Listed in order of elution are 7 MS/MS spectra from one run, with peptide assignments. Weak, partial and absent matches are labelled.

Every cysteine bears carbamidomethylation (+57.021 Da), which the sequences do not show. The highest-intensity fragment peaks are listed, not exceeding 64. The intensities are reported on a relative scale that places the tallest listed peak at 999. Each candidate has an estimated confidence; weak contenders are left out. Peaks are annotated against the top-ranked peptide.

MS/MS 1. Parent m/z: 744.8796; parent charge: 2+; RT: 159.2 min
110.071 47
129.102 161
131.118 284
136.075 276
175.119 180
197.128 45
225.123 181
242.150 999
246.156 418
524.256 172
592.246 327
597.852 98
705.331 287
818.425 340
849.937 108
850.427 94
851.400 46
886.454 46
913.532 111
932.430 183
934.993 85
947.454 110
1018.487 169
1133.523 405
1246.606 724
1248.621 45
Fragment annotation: 175.119 (y1 +R), 246.156 (y2 +A), 592.246 (y5 +ACD), 705.331 (y6 +I), 818.425 (y7 +L), 947.454 (y8 +E), 1018.487 (y9 +A), 1133.523 (y10 +D), 1246.606 (y11 +L), 242.150 (b2 +LQ), 225.123 (b2-17)
Peptide: LQLDAELIACDAR via the M+1 peak (confidence 99%)

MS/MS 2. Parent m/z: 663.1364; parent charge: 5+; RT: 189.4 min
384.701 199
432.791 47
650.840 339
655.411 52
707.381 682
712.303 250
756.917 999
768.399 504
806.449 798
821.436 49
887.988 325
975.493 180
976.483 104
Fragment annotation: 650.840 (y10^2+), 707.381 (y11^2+ +I), 756.917 (y12^2+ +V), 806.449 (y13^2+ +V), 887.988 (y14^2+ +Y), 975.493 (y27^3+), 712.303 (b16^2+)
Peptide: LSGEGEAGTHGGPTGDLYVVISVREHEIFQR via the M+1 peak (confidence 60%); something else (confidence 40%)

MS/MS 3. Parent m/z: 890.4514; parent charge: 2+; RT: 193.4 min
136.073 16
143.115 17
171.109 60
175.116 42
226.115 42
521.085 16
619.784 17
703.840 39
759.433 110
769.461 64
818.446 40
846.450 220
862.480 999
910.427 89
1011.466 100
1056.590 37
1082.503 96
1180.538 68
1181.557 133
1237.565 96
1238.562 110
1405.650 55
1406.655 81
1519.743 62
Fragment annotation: 818.446 (y9), 1180.538 (b10), 1237.565 (b11 +G), 1405.650 (b13 +PA), 1238.562 (b11 isotope), 1406.655 (b13 isotope)
Peptide: RMPAEFVEGYGPALIGA via the M+2 peak (confidence 85%); something else (confidence 15%)

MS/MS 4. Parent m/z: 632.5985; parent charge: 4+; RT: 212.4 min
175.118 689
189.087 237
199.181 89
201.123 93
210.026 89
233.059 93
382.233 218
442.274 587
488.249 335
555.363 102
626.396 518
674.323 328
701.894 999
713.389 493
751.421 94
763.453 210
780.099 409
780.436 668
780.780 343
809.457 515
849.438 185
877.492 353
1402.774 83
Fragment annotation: 175.118 (y1 +R), 442.274 (y4 +PGI), 555.363 (y5 +I), 626.396 (y6 +A), 763.453 (y7 +H), 382.233 (y7^2+), 1402.774 (y14), 701.894 (y14^2+), 877.492 (y17^2+ +HTL), 713.389 (y21^3+), 780.099 (y23^3+ +SL), 189.087 (b2 +TS), 201.123 (internal-SL), 780.436 (y23^3+ isotope)
Peptide: TSSLGDVIHTLPALTDAAHAIPGIR via the M+1 peak (confidence 45%); TSSLGDVIHTLPAITDAAHAIPGIR via the M+1 peak (confidence 45%)
Leucine and isoleucine cannot be told apart here.

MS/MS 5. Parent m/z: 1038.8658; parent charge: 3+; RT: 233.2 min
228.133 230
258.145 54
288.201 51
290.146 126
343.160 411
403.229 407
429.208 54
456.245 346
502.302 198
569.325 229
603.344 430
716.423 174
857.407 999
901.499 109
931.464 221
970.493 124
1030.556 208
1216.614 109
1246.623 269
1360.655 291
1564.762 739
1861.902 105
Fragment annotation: 290.146 (y2 +DR), 403.229 (y3 +I), 502.302 (y4 +V), 603.344 (y5 +T), 716.423 (y6 +L), 901.499 (y8 +NA), 1030.556 (y9 +E), 1246.623 (y11 +SE), 1360.655 (y12 +N), 1564.762 (y14 +GF), 1861.902 (y17 +PSI), 931.464 (y17^2+), 228.133 (b2 +NL), 343.160 (b3 +D), 456.245 (b4 +L), 569.325 (b5 +I), 258.145 (internal-SIG)
Peptide: NLDLIVANDVANPSIGFNSEENALTVIDR via the M+1 peak (confidence 95%)

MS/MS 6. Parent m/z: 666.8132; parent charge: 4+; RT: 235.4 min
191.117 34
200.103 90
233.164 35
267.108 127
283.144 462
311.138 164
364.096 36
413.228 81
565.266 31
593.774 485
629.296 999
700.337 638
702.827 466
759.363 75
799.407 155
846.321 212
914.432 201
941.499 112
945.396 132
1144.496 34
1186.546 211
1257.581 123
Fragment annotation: 413.228 (y3 +TRH), 629.296 (y5 +SE), 700.337 (y6 +A), 799.407 (y7 +V), 914.432 (y8 +D), 565.266 (y11^2+ +GGT), 1186.546 (y12 +G), 593.774 (y12^2+), 702.827 (y14^2+ +FA), 759.363 (y15^2+ +L), 311.138 (b2 +YF), 846.321 (b7), 945.396 (b8 +V), 1144.496 (b10 +AQ), 1257.581 (b11 +L), 283.144 (a2), 200.103 (internal-AQ)
Peptide: YFFDASDVAQLFAGGGTDVASETRH via the M+3 peak (confidence 95%)

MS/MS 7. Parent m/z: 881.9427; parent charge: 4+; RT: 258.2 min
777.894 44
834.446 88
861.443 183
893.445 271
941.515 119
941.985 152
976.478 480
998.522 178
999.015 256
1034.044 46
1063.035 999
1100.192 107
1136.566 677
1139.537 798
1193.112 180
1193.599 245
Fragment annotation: 861.443 (y7), 976.478 (y8 +D), 1139.537 (y9 +Y), 893.445 (b15^2+), 941.985 (b16^2+ +P), 998.522 (b17^2+ +I), 1063.035 (b18^2+ +E), 1136.566 (b19^2+ +F), 1193.112 (b20^2+ +L), 999.015 (b17^2+ isotope)
Peptide: LIDGYLHFEDLRPSEPIEFLYDNMNLELK via the M+1 peak (confidence 90%)

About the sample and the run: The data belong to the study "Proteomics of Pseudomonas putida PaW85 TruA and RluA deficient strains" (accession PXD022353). Derived from Pseudomonas putida KT2440. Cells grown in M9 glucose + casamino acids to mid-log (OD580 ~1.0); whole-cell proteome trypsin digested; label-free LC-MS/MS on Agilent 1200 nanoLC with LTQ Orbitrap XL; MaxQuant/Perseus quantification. Digestion of the proteins employed trypsin. These spectra were measured on LTQ Orbitrap XL.